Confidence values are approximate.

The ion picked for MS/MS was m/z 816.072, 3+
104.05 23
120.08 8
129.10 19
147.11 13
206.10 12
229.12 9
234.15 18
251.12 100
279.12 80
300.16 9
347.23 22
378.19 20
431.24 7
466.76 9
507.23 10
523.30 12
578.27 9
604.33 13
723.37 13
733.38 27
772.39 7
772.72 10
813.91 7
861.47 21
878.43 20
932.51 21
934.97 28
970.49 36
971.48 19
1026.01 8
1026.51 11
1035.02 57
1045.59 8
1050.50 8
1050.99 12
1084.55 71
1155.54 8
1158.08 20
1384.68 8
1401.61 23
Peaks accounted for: -
Assignment: not identified
Measured neutral mass: 2445.194 Da

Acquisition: Organisms in this study: Nitratidesulfovibrio vulgaris str. Hildenborough and Methanococcus maripaludis S2. Conditions of this sample: material: whole cells; medium: CCMA medium, anaerobic, 37 °C; time: stationary phase. For digestion, trypsin was used. How were the spectra acquired? On Orbitrap Exploris 480, using HCD.